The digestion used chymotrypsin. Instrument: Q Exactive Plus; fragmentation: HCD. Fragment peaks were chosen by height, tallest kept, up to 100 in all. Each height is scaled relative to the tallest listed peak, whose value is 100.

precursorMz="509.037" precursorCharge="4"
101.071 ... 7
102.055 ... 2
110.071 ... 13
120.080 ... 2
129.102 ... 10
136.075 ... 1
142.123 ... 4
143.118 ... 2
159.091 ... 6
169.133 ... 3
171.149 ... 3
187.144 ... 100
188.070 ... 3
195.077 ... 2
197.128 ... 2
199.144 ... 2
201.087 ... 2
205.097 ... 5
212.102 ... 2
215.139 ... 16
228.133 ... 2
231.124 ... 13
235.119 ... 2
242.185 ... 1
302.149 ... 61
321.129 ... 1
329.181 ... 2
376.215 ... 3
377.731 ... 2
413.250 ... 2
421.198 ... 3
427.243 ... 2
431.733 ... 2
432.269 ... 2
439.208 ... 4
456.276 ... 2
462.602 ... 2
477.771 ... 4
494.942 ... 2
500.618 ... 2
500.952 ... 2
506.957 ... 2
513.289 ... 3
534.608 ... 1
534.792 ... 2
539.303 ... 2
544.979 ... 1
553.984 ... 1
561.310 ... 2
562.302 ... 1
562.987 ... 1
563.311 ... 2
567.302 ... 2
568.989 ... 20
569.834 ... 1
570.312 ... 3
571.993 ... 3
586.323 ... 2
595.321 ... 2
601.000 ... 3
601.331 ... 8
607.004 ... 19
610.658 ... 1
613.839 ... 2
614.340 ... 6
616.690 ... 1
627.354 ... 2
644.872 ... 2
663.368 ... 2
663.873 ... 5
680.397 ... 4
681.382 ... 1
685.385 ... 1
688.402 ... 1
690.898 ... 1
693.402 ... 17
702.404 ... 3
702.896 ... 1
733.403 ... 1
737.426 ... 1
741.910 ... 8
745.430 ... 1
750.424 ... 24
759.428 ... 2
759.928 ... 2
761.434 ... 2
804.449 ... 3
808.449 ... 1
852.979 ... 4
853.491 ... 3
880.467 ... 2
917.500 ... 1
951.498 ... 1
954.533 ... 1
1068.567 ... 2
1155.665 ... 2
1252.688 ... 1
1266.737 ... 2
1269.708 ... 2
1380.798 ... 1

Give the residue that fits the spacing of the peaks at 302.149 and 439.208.
The match is histidine (H): gap 137.059, residue mass 137.059.

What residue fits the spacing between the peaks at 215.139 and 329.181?
The step is 114.042; asparagine (N) has residue mass 114.043 and matches it.

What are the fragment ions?
102.06 → immonium E
110.07 → immonium H
159.09 → immonium W
187.14 → a2
197.13 → b2-H2O
201.09 → internal-AE
205.10 → y1
212.10 → internal-NP
215.14 → b2
228.13 → internal-IN
235.12 → internal-HP
242.19 → internal-LK
302.15 → y2
329.18 → b3
376.22 → y6^2
421.20 → y3-H2O
431.73 → y7-H2O^2
439.21 → y3
562.30 → y10^2
567.30 → y4
568.99 → y15^3
607.00 → y16^3
804.45 → y14^2
852.98 → y15^2
880.47 → y7
951.50 → y8

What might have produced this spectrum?
TINPSKRITAAEALKHPW
How sure: high
Lower-ranked matches: TINPAKRITASEALKHPW (very low)
Another sequence also explains some of the peaks.

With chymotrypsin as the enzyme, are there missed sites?
Yes: after L14 (1 in all).

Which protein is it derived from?
Calcium/calmodulin-dependent protein kinase type II subunit alpha (CAMK2A, Q9UQM7), residues 253 to 270.

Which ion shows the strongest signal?
At m/z 187.144: a2, corresponding to the first 2 residues (TI), charge 1+, minus CO.